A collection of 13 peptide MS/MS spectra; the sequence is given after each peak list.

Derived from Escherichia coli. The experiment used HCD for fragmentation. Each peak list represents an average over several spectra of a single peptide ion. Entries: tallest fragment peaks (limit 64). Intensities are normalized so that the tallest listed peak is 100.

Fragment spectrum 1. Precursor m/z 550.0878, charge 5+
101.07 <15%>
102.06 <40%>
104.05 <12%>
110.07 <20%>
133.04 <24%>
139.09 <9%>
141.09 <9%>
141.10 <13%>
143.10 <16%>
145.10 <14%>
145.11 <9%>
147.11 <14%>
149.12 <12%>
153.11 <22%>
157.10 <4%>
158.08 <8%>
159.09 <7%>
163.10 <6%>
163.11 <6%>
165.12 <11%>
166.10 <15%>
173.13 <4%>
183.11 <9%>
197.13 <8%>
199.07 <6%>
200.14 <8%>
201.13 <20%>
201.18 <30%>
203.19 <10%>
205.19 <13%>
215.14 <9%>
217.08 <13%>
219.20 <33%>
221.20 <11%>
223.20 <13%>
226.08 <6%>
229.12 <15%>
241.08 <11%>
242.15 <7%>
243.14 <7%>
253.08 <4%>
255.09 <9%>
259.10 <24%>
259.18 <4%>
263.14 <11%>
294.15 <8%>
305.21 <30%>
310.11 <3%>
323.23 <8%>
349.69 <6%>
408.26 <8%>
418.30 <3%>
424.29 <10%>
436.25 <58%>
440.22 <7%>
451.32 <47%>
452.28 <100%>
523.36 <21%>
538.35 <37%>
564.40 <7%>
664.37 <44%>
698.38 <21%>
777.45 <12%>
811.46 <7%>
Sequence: (itraq8)-MIDLSEESLQENIEIC(cam)SK(itraq8)
Confidence: 0.90
Alternative assignments: none found
Modifications: an iTRAQ 8-plex tag on the N-terminus, carbamidomethylation on C16 and an iTRAQ 8-plex tag on K18
Share of listed intensity explained: 36%
Cleavages seen: 7 of 17
Labelled peaks: 101.07 (immonium Q); 102.06 (immonium E); 104.05 (immonium M); 133.04 (immonium C(cam)); 305.21 (intact tag); 349.69 (y3++); 408.26 (a1+); 436.25 (b1+); 451.32 (y1+); 538.35 (y2+); 664.37 (b3+); 698.38 (y3+); 777.45 (b4+); 811.46 (y4+)

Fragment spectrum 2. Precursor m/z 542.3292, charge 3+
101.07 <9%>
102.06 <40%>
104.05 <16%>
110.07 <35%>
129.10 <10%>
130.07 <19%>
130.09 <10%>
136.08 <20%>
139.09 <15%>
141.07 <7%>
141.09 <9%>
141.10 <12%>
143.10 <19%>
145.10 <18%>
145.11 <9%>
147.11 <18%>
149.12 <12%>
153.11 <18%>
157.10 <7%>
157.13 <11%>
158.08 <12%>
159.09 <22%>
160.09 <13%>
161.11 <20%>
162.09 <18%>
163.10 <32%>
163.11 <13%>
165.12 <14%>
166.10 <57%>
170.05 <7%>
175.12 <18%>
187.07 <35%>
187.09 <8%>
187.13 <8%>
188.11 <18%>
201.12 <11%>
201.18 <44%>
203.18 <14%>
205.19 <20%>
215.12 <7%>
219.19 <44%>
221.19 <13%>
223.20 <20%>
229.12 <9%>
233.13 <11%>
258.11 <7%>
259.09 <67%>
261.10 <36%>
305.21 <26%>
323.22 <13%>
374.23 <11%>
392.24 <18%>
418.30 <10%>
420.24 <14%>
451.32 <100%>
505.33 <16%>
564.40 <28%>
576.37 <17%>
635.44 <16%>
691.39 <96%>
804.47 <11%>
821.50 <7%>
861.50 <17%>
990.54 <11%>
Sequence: (itraq8)-SLADIGEALK(itraq8)
Confidence: 0.99
Alternative assignments: none found
Modifications: an iTRAQ 8-plex tag on the N-terminus and an iTRAQ 8-plex tag on K10
Share of listed intensity explained: 32%
Cleavages seen: 9 of 9
Labelled peaks: 102.06 (immonium E); 258.11 (int(GEA)); 305.21 (intact tag); 374.23 (y4-NH3++); 392.24 (b1+); 451.32 (y1+); 505.33 (b2+); 564.40 (y2+); 576.37 (b3+); 635.44 (y3+); 691.39 (b4+); 804.47 (b5+); 821.50 (y5+); 861.50 (b6+); 990.54 (b7+)

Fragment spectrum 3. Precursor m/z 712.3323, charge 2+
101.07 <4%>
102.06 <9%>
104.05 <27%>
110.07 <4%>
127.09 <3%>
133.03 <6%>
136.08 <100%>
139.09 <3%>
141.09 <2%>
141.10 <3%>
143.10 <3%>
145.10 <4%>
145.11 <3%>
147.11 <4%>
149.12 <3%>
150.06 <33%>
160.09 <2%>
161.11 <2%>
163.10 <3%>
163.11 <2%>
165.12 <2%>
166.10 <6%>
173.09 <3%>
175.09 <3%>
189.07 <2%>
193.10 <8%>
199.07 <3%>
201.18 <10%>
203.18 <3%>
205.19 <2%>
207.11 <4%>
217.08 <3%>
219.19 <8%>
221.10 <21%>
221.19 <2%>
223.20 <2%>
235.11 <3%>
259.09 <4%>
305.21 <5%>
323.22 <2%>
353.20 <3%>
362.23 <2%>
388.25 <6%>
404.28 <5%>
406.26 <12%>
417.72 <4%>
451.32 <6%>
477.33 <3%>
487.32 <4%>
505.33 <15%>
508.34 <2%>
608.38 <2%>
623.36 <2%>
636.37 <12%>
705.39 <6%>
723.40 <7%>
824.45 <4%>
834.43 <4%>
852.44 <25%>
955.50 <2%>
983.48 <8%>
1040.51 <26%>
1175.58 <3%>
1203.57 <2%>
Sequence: (itraq8)-TVMSEMGYAM
Confidence: 0.99
Alternative assignments: none found
Modifications: an iTRAQ 8-plex tag on the N-terminus
Share of listed intensity explained: 71%
Cleavages seen: 9 of 9
Labelled peaks: 102.06 (immonium E); 104.05 (immonium M); 136.08 (immonium Y); 150.06 (y1+); 189.07 (int(MG)); 199.07 (int(SE-H2O)); 207.11 (int(YA-CO)); 217.08 (int(SE)); 221.10 (y2+); 235.11 (int(YA)); 305.21 (intact tag); 406.26 (b1+); 477.33 (a2+); 487.32 (b2-H2O+); 505.33 (b2+); 608.38 (a3+); 636.37 (b3+); 705.39 (b4-H2O+); 723.40 (b4+); 824.45 (a5+); 834.43 (b5-H2O+); 852.44 (b5+); 955.50 (a6+); 983.48 (b6+); 1040.51 (b7+); 1175.58 (a8+); 1203.57 (b8+)

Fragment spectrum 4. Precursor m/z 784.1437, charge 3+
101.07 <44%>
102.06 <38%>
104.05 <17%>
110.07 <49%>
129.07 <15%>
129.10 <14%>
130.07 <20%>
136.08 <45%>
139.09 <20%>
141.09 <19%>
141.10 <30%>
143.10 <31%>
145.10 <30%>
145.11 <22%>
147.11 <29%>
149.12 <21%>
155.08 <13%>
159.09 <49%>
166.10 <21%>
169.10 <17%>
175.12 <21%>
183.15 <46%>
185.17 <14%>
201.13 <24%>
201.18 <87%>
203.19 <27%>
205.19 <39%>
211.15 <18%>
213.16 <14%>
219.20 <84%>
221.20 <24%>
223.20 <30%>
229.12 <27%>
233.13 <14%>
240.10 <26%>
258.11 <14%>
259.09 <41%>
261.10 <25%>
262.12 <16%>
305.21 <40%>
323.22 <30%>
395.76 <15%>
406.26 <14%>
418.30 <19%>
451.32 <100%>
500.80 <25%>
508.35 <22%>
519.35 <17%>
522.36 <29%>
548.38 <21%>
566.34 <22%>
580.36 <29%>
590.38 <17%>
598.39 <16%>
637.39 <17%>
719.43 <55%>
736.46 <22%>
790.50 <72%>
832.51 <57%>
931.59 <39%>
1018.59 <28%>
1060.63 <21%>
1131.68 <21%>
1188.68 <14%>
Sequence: (itraq8)-NQLGSTIIVLATVVEGK(itraq8)
Confidence: 0.90
Alternative assignments: none found
Modifications: an iTRAQ 8-plex tag on the N-terminus and an iTRAQ 8-plex tag on K17
Share of listed intensity explained: 20%
Cleavages seen: 6 of 16
Labelled peaks: 101.07 (immonium Q); 102.06 (immonium E); 305.21 (intact tag); 451.32 (y1+); 508.35 (y2+); 637.39 (y3+); 719.43 (y4-NH3+); 736.46 (y4+); 1018.59 (b7+); 1131.68 (b8+)

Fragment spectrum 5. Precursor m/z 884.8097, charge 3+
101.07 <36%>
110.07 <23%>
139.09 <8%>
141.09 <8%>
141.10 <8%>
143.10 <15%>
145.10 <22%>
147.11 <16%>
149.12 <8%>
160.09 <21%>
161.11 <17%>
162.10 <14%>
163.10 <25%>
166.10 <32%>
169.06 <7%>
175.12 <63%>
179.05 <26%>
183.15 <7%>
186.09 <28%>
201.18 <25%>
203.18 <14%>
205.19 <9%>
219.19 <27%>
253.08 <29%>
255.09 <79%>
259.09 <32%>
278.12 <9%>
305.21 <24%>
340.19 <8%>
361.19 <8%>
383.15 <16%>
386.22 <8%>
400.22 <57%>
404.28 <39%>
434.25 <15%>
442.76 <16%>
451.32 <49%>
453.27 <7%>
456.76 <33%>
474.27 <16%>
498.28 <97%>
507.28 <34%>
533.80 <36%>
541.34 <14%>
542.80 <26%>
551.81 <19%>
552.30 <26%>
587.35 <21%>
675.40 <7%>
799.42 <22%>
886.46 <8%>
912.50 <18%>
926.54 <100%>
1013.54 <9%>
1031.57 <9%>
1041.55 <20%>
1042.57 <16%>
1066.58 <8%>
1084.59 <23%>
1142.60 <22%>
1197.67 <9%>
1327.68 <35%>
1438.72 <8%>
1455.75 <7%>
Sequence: (itraq8)-VHEELTALQGQTDPLEIIADR
Confidence: 0.99
Alternative assignments: none found
Modifications: an iTRAQ 8-plex tag on the N-terminus
Share of listed intensity explained: 60%
Cleavages seen: 15 of 20
Labelled peaks: 101.07 (immonium Q); 110.07 (immonium H); 175.12 (y1+); 186.09 (int(QG)); 259.09 (int(EE)); 305.21 (intact tag); 340.19 (int(PLE)); 361.19 (y3+); 400.22 (b4++); 404.28 (b1+); 453.27 (int(PLEI)); 456.76 (b5++); 474.27 (y4+); 498.28 (b6-H2O++); 507.28 (b6++); 533.80 (b7-H2O++); 541.34 (b2+); 542.80 (b7++); 587.35 (y5+); 799.42 (b4+); 912.50 (b5+); 926.54 (y8+); 1013.54 (b6+); 1041.55 (y9+); 1042.57 (y9+ 13C); 1066.58 (b7-H2O+); 1084.59 (b7+); 1142.60 (y10+); 1197.67 (b8+); 1327.68 (y12+); 1438.72 (y13-NH3+); 1455.75 (y13+)

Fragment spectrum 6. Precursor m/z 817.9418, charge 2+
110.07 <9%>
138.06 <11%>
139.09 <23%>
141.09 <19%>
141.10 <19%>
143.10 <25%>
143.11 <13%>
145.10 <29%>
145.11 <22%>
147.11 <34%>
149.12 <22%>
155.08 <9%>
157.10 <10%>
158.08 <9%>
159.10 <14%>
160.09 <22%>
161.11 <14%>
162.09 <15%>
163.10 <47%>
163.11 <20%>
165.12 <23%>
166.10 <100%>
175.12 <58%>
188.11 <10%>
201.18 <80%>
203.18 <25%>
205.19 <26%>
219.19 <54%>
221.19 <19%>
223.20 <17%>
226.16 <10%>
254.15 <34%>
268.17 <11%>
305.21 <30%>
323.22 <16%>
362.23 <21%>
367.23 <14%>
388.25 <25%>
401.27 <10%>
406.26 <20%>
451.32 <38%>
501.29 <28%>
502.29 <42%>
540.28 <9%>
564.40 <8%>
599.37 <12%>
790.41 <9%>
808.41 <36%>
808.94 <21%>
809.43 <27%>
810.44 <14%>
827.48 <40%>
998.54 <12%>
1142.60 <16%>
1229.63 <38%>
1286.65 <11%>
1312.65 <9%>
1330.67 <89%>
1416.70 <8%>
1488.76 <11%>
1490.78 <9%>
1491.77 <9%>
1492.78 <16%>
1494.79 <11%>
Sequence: (itraq8)-TSGSGNPGATNVLR
Confidence: 0.90
Alternative assignments: none found
Modifications: an iTRAQ 8-plex tag on the N-terminus
Share of listed intensity explained: 28%
Cleavages seen: 5 of 13
Labelled peaks: 175.12 (y1+); 305.21 (intact tag); 406.26 (b1+); 540.28 (int(PGATNV)); 790.41 (b6-H2O+); 808.41 (b6+); 808.94 (parent-H2O++); 809.43 (parent-NH3++); 810.44 (y8-NH3+); 827.48 (y8+); 998.54 (y10+); 1142.60 (y12+); 1229.63 (y13+); 1330.67 (b12-NH3+)

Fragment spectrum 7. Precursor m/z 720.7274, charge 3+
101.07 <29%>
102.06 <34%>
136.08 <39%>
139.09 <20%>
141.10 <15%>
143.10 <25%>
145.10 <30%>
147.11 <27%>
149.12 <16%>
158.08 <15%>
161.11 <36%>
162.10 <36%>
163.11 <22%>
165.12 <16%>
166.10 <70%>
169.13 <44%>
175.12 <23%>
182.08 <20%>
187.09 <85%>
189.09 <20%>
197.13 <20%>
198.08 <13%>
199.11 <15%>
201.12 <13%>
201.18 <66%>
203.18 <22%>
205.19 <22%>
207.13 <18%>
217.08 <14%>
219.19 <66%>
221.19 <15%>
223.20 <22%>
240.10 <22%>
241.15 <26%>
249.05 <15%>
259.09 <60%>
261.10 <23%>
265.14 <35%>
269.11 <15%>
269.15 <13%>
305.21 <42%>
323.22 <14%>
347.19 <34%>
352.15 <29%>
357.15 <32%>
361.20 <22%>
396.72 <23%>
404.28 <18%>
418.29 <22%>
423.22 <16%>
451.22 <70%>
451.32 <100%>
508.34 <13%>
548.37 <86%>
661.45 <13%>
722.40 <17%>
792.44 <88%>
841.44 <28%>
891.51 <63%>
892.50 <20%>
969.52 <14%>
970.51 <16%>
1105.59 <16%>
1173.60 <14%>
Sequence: (itraq8)-SSLEAVVDTLDQM(ox)K(itraq8)
Confidence: 0.90
Alternative assignments: none found
Modifications: an iTRAQ 8-plex tag on the N-terminus, oxidation on M13 and an iTRAQ 8-plex tag on K14
Share of listed intensity explained: 21%
Cleavages seen: 4 of 13
Labelled peaks: 101.07 (immonium Q); 102.06 (immonium E); 305.21 (intact tag); 451.32 (y1+); 792.44 (b5+); 841.44 (y4+); 891.51 (b6+); 892.50 (b6+ 13C)

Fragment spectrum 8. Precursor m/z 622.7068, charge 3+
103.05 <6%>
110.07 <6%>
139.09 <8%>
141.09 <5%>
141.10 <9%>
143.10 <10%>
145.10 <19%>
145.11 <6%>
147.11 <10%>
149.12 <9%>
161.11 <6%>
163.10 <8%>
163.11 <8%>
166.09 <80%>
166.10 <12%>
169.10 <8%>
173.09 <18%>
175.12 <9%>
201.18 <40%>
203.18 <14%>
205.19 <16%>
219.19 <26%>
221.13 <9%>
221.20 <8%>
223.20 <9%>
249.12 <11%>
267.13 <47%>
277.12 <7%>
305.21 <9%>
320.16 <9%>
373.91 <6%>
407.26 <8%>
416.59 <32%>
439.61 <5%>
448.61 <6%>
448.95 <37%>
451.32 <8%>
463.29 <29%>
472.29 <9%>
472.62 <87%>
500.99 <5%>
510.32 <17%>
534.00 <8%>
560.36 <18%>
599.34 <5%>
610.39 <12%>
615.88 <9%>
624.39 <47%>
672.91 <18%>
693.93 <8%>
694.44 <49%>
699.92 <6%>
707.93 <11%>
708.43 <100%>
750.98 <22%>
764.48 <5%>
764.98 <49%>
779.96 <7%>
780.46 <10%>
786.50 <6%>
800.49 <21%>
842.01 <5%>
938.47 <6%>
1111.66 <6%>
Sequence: (itraq8)-K(itraq8)RPEQPALATF
Confidence: 0.99
Alternative assignments: none found
Modifications: an iTRAQ 8-plex tag on the N-terminus and an iTRAQ 8-plex tag on K1
Share of listed intensity explained: 38%
Cleavages seen: 7 of 10
Labelled peaks: 166.09 (y1+); 249.12 (y2-H2O+); 267.13 (y2+); 305.21 (intact tag); 320.16 (y3-H2O+); 560.36 (b4++); 615.88 (b5-NH3++); 624.39 (b5++); 672.91 (b6++); 699.92 (b7-NH3++); 708.43 (b7++); 764.98 (b8++); 800.49 (b9++); 842.01 (b10-H2O++)

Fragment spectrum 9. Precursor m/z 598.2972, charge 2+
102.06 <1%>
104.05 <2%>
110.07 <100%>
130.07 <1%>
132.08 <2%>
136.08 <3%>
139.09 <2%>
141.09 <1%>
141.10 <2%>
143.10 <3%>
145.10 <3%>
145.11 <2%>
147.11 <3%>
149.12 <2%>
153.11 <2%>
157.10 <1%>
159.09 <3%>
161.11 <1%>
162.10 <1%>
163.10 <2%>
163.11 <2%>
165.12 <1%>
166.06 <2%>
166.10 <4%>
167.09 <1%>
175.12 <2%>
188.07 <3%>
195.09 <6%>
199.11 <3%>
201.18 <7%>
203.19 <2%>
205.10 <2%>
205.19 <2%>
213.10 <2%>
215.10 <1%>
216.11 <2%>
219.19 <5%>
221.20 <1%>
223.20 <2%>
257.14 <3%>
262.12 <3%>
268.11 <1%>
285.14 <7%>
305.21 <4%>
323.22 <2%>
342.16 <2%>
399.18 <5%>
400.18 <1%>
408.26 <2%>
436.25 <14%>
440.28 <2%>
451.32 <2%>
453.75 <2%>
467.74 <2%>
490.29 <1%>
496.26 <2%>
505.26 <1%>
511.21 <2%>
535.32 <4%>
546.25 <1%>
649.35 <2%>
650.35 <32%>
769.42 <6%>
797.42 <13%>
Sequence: (itraq8)-MVDFHGW
Confidence: 0.99
Alternative assignments: none found
Modifications: an iTRAQ 8-plex tag on the N-terminus
Share of listed intensity explained: 71%
Cleavages seen: 6 of 6
Labelled peaks: 104.05 (immonium M); 110.07 (immonium H); 159.09 (immonium W); 167.09 (int(HG-CO)); 195.09 (int(HG)); 205.10 (y1+); 215.10 (int(VD)); 257.14 (int(FH-CO)); 262.12 (y2+); 285.14 (int(FH)); 305.21 (intact tag); 342.16 (int(FHG)); 399.18 (y3+); 400.18 (y3+ 13C); 408.26 (a1+); 436.25 (b1+); 467.74 (b5++); 496.26 (b6++); 535.32 (b2+); 546.25 (y4+); 650.35 (b3+); 769.42 (a4+); 797.42 (b4+)

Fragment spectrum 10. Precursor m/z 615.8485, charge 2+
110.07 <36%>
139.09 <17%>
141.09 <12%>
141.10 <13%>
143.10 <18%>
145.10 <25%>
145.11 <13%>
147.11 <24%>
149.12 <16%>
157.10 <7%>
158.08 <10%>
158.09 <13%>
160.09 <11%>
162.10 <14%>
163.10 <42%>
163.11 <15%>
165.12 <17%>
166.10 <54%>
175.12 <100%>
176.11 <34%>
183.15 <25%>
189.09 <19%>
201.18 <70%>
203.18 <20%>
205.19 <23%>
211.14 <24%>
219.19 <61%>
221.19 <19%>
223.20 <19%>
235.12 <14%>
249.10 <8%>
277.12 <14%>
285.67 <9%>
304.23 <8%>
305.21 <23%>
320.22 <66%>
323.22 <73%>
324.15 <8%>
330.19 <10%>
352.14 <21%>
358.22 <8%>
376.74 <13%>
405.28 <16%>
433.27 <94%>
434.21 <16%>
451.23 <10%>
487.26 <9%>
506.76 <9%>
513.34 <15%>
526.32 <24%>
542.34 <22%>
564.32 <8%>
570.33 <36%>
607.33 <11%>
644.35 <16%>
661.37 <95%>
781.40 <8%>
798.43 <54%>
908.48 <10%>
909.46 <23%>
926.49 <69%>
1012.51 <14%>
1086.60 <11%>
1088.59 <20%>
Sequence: (itraq8)-QHPIFER
Confidence: 0.99
Alternative assignments: none found
Modifications: an iTRAQ 8-plex tag on the N-terminus
Share of listed intensity explained: 35%
Cleavages seen: 5 of 6
Labelled peaks: 110.07 (immonium H); 158.09 (y1-NH3+); 175.12 (y1+); 305.21 (intact tag); 358.22 (int(PIF)); 405.28 (a1+); 433.27 (b1+); 434.21 (y3-NH3+); 451.23 (y3+); 487.26 (int(PIFE)); 542.34 (a2+); 564.32 (y4+); 570.33 (b2+); 607.33 (parent-NH3++); 644.35 (y5-NH3+); 661.37 (y5+); 781.40 (y6-NH3+); 798.43 (y6+)

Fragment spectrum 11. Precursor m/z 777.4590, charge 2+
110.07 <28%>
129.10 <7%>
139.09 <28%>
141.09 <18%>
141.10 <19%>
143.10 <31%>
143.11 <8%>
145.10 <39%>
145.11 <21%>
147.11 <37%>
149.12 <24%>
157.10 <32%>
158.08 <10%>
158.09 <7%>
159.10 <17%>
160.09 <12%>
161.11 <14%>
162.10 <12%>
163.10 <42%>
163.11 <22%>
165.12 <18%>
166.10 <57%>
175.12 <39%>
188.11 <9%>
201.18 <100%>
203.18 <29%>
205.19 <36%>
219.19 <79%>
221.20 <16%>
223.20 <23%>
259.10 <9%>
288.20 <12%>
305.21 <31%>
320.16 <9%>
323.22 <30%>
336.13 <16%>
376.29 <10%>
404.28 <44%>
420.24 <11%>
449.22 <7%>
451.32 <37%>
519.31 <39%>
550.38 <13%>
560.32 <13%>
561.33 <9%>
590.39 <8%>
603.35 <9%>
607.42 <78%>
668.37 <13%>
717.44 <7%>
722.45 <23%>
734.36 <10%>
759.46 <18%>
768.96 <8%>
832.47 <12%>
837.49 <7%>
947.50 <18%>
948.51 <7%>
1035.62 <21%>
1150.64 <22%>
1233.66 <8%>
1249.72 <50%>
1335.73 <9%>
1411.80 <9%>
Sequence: (itraq8)-VDVVDDK(itraq8)R
Confidence: 0.99
Alternative assignments: none found
Modifications: an iTRAQ 8-plex tag on the N-terminus and an iTRAQ 8-plex tag on K7
Share of listed intensity explained: 26%
Cleavages seen: 6 of 7
Labelled peaks: 158.09 (y1-NH3+); 175.12 (y1+); 305.21 (intact tag); 376.29 (a1+); 404.28 (b1+); 519.31 (b2+); 607.42 (y2+); 717.44 (b4+); 722.45 (y3+); 768.96 (parent-NH3++); 832.47 (b5+); 837.49 (y4+); 947.50 (b6+); 948.51 (b6+ 13C); 1035.62 (y6+); 1150.64 (y7+)

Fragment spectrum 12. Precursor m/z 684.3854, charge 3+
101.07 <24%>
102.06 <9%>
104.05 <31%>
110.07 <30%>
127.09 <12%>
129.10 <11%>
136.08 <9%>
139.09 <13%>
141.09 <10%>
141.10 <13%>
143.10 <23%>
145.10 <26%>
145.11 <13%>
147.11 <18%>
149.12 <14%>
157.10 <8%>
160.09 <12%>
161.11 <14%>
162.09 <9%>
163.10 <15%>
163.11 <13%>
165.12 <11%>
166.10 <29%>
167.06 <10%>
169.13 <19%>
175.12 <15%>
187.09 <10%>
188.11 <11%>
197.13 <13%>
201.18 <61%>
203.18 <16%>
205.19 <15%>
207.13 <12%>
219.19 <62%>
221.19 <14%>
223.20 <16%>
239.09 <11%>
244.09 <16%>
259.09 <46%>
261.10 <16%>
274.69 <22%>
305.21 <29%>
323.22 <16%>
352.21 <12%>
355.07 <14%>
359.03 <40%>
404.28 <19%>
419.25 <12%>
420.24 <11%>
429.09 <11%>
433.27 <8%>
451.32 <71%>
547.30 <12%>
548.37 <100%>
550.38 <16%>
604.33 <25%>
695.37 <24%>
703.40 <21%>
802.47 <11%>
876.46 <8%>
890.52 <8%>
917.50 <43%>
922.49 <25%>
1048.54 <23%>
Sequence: (itraq8)-NGQVVDMLN(deam)GAVPK(itraq8)
Confidence: 0.99
Alternative assignments: none found
Modifications: an iTRAQ 8-plex tag on the N-terminus, deamidation on N9 and an iTRAQ 8-plex tag on K14
Share of listed intensity explained: 33%
Cleavages seen: 9 of 13
Labelled peaks: 101.07 (immonium Q); 104.05 (immonium M); 244.09 (int(N(deam)GA)); 274.69 (y2++); 305.21 (intact tag); 419.25 (b1+); 451.32 (y1+); 548.37 (y2+); 604.33 (b3+); 703.40 (b4+); 802.47 (b5+); 890.52 (y6+); 917.50 (b6+); 1048.54 (b7+)

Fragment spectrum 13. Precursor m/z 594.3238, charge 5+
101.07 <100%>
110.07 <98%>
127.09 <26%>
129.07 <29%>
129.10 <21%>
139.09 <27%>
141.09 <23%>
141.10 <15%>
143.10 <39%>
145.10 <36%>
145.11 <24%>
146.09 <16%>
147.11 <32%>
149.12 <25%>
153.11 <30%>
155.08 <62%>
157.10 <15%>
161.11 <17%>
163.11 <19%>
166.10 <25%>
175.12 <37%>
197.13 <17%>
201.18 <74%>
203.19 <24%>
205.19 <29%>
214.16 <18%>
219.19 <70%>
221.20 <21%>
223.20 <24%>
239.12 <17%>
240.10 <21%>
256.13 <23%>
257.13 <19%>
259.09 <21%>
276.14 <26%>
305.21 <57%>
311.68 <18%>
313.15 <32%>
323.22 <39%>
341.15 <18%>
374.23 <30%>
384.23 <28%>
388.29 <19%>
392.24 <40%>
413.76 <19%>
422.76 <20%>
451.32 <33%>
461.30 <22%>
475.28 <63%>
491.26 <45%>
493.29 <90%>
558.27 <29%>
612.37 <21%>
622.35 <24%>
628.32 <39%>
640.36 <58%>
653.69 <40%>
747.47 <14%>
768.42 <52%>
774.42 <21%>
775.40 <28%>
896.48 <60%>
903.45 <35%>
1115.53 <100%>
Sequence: (itraq8)-STFQQLPGTGVK(itraq8)PDQFHSQTR
Confidence: 0.99
Alternative assignments: none found
Modifications: an iTRAQ 8-plex tag on the N-terminus and an iTRAQ 8-plex tag on K12
Share of listed intensity explained: 50%
Cleavages seen: 13 of 20
Labelled peaks: 101.07 (immonium Q); 110.07 (immonium H); 175.12 (y1+); 256.13 (int(PGT)); 305.21 (intact tag); 313.15 (int(PGTG)); 341.15 (int(PDQ)); 392.24 (b1+); 475.28 (b2-H2O+); 491.26 (y4+); 493.29 (b2+); 558.27 (y9++); 612.37 (a3+); 622.35 (b3-H2O+); 628.32 (y5+); 640.36 (b3+); 653.69 (y15+++); 768.42 (b4+); 774.42 (y10++); 775.40 (y6+); 896.48 (b5+); 903.45 (y7+); 1115.53 (y9+)